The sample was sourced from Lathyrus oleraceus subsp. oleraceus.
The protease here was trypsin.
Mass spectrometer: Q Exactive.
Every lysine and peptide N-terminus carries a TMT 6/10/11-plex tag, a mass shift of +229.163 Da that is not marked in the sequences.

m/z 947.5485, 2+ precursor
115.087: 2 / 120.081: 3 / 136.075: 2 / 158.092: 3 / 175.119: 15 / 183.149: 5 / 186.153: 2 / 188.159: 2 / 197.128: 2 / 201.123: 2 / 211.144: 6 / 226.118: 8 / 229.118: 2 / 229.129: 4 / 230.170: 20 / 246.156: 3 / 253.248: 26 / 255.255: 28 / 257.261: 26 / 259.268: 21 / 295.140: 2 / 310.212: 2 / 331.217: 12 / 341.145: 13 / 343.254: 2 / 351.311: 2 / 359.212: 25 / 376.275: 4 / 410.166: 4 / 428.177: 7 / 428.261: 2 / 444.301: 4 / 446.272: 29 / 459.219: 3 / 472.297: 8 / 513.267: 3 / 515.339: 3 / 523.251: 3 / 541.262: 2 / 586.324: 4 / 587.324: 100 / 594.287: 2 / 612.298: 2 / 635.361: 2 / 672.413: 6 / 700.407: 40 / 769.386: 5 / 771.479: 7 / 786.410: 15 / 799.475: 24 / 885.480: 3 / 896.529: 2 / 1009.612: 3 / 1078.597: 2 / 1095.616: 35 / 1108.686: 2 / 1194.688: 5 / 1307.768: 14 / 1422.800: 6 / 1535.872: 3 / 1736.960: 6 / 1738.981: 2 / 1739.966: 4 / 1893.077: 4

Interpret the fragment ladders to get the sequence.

The precursor sits at m/z 947.5485 with charge 2+, so the neutral mass is 1893.082 Da.

y series read C-terminus first; origin at water plus a proton (19.018):
y1 175.119: +156.101 = R
y2 246.156: +71.037 = A
y4 446.272: +200.116 = a gap that may be L/I + S, or T + V (this step gives no order)
y 786.410: +340.138 = a gap, left open
y 885.480: +99.070 = V
y 1095.616: +210.136 = a gap that may be L/I + P (this step gives no order)
y 1194.688: +99.072 = V
y 1307.768: +113.080 = L/I
y 1422.800: +115.032 = D
From the last y ion up to MH+: 471.29 = a gap that may be E + L/I, after taking off the terminal +229.16 (this step gives no order)

Series: b; read from: N-terminus; start: a proton (1.007):
b1 359.212: +358.205 = E with the terminal +229.16
b2 472.297: +113.085 = L/I
b3 587.324: +115.027 = D
b4 700.407: +113.083 = L/I
b5 799.475: +99.068 = V
b6 896.529: +97.054 = P
b7 1009.612: +113.083 = L/I
b8 1108.686: +99.074 = V

Result: ELDLVPLV{340.138}{200.116}AR, incomplete where a mass is shown. Each L may be isoleucine.

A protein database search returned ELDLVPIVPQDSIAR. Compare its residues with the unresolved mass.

The gap of 340.138 is PQD, calculated 340.138.
The gap of 200.116 is SI, calculated 200.116.
Its calculated mass is 1893.077 Da, and the precursor gives 1893.082.

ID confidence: 99%
Marked peaks: 175.12 y1+, 246.16 y2+, 446.27 y4+, 786.41 y7+, 885.48 y8+, 1095.62 y10+, 1194.69 y11+, 1307.77 y12+, 1422.80 y13+, 359.21 b1+, 472.30 b2+, 587.32 b3+, 700.41 b4+, 799.48 b5+, 896.53 b6+, 1009.61 b7+, 1108.69 b8+, 158.09 y1-NH3+, 229.13 y2-NH3+, 428.26 y4-H2O+, 769.39 y7-NH3+, 1078.60 y10-NH3+, 331.22 a1+, 444.30 a2+, 672.41 a4+, 771.48 a5+, 183.15 internal PI-CO, 197.13 internal VP, 201.12 internal SI, 211.14 internal PI, 226.12 internal PQ, 229.12 internal LD, 310.21 internal LVP, 341.15 internal PQD, 428.18 internal PQDS, 541.26 internal PQDSI, 612.30 internal PQDSIA, 230.17 intact tag